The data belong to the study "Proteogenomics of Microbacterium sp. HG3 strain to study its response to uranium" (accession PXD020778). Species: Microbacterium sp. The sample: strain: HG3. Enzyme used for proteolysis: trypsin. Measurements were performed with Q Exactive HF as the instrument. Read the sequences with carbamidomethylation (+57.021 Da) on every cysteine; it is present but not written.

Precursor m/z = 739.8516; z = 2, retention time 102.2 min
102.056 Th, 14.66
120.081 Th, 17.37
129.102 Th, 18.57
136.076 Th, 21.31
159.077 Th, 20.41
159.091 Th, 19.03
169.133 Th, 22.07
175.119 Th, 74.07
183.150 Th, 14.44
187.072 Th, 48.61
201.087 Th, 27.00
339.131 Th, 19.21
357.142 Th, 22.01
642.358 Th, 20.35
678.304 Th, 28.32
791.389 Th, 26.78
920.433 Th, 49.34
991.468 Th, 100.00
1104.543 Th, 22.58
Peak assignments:
- y1 +R, 175.12
- y5, 678.30
- y6 +I, 791.39
- y7 +E, 920.43
- y8 +A, 991.47
- y9 +L, 1104.54
- b2 +DA, 187.07
- b4-H2O, 357.14
- a2, 159.08
- int. AE, 201.09
- E immonium, 102.06
- W immonium, 159.09
Candidate sequences:
1) DASTLAEIGEWMR 0.99
PTMs: none
Calculated monoisotopic mass: 1477.6871 Da
Bond coverage: 7 of 12
Precursor neutral mass: 1477.689 Da
Stretches of unproven order: D1-A2, S3-T4, G9-M12